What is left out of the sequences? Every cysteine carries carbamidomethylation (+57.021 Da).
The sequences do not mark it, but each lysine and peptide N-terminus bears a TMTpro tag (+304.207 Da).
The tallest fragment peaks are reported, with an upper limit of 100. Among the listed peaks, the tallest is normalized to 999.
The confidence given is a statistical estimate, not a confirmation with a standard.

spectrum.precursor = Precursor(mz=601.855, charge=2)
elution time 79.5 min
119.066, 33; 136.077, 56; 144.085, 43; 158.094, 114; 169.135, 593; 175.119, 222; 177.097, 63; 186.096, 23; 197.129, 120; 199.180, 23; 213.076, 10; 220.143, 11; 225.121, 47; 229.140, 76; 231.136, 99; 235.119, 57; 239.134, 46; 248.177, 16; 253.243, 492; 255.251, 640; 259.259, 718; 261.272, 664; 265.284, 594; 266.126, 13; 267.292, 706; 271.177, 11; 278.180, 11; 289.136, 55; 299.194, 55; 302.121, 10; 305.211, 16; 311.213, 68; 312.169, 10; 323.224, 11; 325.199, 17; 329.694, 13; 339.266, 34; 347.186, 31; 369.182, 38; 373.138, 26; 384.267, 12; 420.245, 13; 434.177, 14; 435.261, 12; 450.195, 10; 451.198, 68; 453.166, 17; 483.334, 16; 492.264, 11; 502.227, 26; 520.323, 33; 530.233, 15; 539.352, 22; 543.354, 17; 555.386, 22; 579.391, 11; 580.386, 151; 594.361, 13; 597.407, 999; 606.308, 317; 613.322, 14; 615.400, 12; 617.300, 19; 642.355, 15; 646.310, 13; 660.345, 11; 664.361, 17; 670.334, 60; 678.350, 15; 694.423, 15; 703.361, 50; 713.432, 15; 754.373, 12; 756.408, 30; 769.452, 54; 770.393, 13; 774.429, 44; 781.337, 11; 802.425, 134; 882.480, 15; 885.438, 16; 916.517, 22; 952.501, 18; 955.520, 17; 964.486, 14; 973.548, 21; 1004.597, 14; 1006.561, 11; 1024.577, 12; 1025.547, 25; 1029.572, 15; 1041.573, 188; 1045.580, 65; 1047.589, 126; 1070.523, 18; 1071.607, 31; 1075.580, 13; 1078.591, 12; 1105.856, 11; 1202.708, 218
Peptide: EGDPVILR (0.95)
Modifications: only the fixed ones
Backbone bonds with an ion: 5 of 7
Order not shown by the fragments: G2-D3
Fragment ions: y1-NH3 158.09, y1 175.12, y2-NH3 271.18, y3-NH3 384.27, y4-NH3 483.33, y5-NH3 580.39, y5 597.41, b3 606.31, y6-H2O 694.42, b4 703.36, y7 769.45, a5 774.43, b5 802.43, precursor 1202.71

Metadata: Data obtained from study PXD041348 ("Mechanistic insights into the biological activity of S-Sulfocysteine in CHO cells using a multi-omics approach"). The sample was obtained from Cricetulus griseus. Recorded for this sample: run type: fraction series; strain: CHO-K1 GS; material: cells; extract: tryptic peptides, high pH reversed-phase fraction; fraction: fraction 1. The peptides come from proteins digested with trypsin. Recorded on timsTOF Pro.